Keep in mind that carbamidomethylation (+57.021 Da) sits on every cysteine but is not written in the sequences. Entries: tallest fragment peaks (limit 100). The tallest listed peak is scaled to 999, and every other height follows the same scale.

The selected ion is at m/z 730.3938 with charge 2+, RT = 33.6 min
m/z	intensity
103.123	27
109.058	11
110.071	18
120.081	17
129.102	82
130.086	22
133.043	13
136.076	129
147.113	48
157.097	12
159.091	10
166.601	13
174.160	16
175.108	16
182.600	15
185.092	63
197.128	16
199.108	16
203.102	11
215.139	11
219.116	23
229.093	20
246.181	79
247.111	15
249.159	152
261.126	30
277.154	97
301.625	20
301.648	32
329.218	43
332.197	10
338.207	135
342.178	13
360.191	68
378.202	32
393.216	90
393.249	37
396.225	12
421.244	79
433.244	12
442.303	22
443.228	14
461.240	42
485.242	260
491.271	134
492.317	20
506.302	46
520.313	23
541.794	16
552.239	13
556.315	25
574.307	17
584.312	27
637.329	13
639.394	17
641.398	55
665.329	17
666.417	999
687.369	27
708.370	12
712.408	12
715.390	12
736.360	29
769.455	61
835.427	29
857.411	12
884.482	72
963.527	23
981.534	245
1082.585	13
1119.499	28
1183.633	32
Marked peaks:
147.113 y1 +K
246.181 y2 +V
641.398 y6
769.455 y8 +GA
884.482 y9 +N[Deamidated]
981.534 y10 +P
491.271 y10(2+)
1082.585 y11 +T
541.794 y11(2+)
1183.633 y12 +T
277.154 b2 +YL
378.202 b3 +T
129.102 y1-18
130.086 y1-17
360.191 b3-18
461.240 b4-18
249.159 a2
396.225 int APNL
552.239 int PN[Deamidated]GAPN
136.076 immonium Y
Suggested sequence: YLTTPN[Deamidated]GAPNLAVK (prob. 0.99)
Modifications: deamidation on N6
Molecular formula: C66H106N16O21
Backbone bonds with an ion: 8 of 13
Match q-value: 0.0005
Neutral mass: 1458.773 Da
Stretches of unproven order: Y1-L2, G7-A8, P9-A12

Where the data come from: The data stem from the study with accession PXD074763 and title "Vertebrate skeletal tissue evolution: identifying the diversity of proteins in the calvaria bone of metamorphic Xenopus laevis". Species of origin: Xenopus laevis. Proteolytic enzyme: trypsin. MS2 spectra: HCD, acquired on Q Exactive HF-X.